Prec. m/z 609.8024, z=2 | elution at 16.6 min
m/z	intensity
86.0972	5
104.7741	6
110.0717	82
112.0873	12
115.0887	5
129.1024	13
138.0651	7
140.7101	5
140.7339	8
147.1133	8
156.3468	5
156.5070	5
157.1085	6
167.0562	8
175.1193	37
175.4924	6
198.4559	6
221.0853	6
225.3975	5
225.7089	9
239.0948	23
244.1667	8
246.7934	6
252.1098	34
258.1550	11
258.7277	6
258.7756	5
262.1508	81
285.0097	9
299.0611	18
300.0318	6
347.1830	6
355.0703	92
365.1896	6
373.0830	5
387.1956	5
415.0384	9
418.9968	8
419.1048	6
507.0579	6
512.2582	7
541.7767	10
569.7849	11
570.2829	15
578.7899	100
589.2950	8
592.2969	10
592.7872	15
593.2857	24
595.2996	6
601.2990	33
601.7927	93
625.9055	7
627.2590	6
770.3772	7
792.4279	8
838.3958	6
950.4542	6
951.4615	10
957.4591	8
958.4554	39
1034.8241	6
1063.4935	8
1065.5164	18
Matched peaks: 175.1193 y1 +R | 262.1508 y2 +S | 252.1098 b2 +HN | 365.1896 b3 +L | 957.4591 b8 | 157.1085 y1-H2O | 347.1830 b3-H2O | 601.2990 p-NH3^2 | 86.0972 immonium L/I | 110.0717 immonium H | 112.0873 immonium R-NH3
Candidate: HNLSGRYESR
Probability correct: 90%
Alternatives: n/a
PTMs: none
Chemical formula: C50H79N19O17
Theoretical neutral mass: 1217.5901 Da
Matched intensity: 29%
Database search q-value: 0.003
From protein: Phosphoribosylformylglycinamidine synthase (PFAS, O15067)
Location: 1196-1205
Neutral mass: 1217.590 Da
Residues the ladder does not order: H1-N2, S4-E8

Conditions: Taxon: Homo sapiens. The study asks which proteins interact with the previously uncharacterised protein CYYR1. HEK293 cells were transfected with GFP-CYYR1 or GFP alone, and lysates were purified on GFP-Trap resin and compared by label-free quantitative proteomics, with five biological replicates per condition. Experimental condition: strain: HEK293; material: cell lysate; extract: GFP-Trap affinity pull-down. The digestion used trypsin. The measurements used Q Exactive HF-X as the mass spectrometer and HCD for fragmentation.